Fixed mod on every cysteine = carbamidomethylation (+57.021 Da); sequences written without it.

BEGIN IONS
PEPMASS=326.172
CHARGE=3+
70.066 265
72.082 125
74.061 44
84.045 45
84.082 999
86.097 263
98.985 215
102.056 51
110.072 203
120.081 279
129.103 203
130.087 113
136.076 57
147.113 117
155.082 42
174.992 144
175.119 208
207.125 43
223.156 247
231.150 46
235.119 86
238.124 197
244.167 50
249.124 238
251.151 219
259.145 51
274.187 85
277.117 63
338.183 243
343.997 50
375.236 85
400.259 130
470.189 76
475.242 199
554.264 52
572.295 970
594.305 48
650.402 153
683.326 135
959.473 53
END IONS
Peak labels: 175.119 -> y1, 338.183 -> y2, 475.242 -> y3, 238.124 -> y3^2, 572.295 -> y4, 683.326 -> y5-H2O, 259.145 -> b2-NH3, 207.125 -> internal-PH-CO, 235.119 -> internal-PH, 249.124 -> internal-FE-CO, 277.117 -> internal-FE, 70.066 -> imm. P, 84.045 -> imm. E-H2O, 84.082 -> imm. K-NH3, 102.056 -> imm. E, 110.072 -> imm. H, 120.081 -> imm. F, 136.076 -> imm. Y
Possible peptides: {"KFEPHYR": "98%"}
Modified residues: none
Elemental formula: C46H65N13O11
Calculated monoisotopic mass: 975.4926 Da
Bond coverage: 4 of 6
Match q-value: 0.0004

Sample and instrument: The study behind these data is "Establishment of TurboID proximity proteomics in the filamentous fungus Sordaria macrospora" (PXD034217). The sample comes from Sordaria macrospora. Recorded for this sample: material: mycelium; medium: Sordaria Westergaard's medium with 50 nM biotin and 40 mg/L arginine; time: 4 days growth; treatment: biotin boost 10 µM, 30 min; extract: biotin affinity purification (Strep-Tactin). enzyme=trypsin. The mass spectrometer was Q Exactive HF. Fragment m/z values are singly charged equivalents where a charge could be assigned, and as recorded otherwise.